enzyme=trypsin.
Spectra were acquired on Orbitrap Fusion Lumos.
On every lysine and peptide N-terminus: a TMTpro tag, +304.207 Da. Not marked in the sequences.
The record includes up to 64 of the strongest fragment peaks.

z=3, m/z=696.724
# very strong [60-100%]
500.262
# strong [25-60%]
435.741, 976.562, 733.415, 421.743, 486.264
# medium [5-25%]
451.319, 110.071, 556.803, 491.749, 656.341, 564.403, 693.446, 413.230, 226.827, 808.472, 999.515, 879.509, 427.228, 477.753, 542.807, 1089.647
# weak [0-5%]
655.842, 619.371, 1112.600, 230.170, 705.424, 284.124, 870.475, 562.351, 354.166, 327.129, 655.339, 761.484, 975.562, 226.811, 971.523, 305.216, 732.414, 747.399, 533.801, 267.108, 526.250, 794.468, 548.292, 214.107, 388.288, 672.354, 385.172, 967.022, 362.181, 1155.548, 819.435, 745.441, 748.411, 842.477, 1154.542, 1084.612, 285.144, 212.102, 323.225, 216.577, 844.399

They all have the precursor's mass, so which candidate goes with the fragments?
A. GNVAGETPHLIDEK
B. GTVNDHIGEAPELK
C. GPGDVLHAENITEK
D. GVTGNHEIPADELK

Which one? D, GVTGNHEIPADELK.

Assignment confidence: near certain
Interpreted peaks: 110.071 imm H; 267.108 int HE; 284.124 int PAD; 305.216 tag ion; 427.228 b6-17(2+); 435.741 b6(2+); 451.319 y1; 491.749 b7-17(2+); 500.262 b7(2+); 526.250 int PADEL; 548.292 b8-17(2+); 556.803 b8(2+); 562.351 b3; 564.403 y2; 619.371 b4; 693.446 y3; 705.424 a5; 733.415 b5; 808.472 y4; 842.477 a6; 870.475 b6; 879.509 y5; 971.523 a7; 976.562 y6; 999.515 b7; 1084.612 a8; 1089.647 y7; 1112.600 b8